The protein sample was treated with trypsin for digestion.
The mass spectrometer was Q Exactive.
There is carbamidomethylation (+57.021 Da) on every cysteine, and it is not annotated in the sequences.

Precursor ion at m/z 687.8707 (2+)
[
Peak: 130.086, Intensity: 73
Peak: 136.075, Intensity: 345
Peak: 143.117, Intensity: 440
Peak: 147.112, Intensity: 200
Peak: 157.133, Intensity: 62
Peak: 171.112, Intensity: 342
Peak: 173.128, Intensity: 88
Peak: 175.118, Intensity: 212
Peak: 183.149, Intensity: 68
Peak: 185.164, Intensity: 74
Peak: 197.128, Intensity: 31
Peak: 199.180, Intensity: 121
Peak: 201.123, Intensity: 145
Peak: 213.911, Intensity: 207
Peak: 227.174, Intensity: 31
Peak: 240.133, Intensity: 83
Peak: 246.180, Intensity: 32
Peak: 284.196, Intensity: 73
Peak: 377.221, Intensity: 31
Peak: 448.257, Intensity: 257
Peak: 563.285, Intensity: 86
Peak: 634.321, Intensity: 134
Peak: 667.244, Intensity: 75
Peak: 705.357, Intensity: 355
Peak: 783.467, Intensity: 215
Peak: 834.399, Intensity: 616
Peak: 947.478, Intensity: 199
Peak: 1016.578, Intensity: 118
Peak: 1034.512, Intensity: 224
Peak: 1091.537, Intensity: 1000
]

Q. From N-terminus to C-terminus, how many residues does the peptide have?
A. Residues: 14.

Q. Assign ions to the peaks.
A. y1-NH3+ 130.09, a2+ 143.12, y1+ 147.11, b2+ 171.11, SI-CO internal 173.13, LI-CO internal 199.18, SI internal 201.12, LI internal 227.17, y2+ 246.18, b3+ 284.20, y3+ 377.22, y4+ 448.26, y5+ 563.29, y6+ 634.32, y7+ 705.36, y8+ 834.40, y9+ 947.48, y10+ 1034.51, y11+ 1091.54

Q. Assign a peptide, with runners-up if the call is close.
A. GLIGSIEAADAMVK (0.99)

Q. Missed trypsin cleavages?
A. Count: 0.